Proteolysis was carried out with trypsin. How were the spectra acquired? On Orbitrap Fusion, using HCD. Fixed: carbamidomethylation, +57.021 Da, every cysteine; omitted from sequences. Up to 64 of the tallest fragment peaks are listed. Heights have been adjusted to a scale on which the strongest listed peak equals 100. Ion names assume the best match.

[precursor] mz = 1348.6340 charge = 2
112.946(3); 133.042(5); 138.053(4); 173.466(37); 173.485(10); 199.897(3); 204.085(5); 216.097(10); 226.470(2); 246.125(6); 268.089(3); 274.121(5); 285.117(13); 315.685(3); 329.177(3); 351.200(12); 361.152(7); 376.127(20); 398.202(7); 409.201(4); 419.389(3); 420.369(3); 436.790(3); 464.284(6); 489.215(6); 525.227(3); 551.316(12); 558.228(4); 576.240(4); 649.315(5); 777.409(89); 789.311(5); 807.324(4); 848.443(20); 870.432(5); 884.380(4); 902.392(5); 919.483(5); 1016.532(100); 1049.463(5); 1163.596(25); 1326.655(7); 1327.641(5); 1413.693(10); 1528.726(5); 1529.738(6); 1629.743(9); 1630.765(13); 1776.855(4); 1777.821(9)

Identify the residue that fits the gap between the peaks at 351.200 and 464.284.
Gap of 113.084 observed, consistent with residue mass 113.084 for leucine or isoleucine (L/I).

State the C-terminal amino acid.
K (lysine).

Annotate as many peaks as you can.
133.042 → imm. C(cam)
216.097 → b2
246.125 → int CL-CO
274.121 → int CL
351.200 → y3
361.152 → int CLS
376.127 → b3
464.284 → y4
489.215 → b4
551.316 → y5
558.228 → b5-H2O
576.240 → b5
777.409 → y7
789.311 → b8-H2O
807.324 → b8
848.443 → y8
902.392 → b9-H2O
919.483 → y9
1016.532 → y10
1049.463 → b10-H2O
1163.596 → y11
1326.655 → y12
1413.693 → y13
1528.726 → y14
1529.738 → y14 13C
1776.855 → y16

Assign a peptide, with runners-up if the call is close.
{"SQCLSSGSLFTDSYFPAAPESLGFK": 0.99}

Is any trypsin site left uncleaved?
Missed cleavages: none.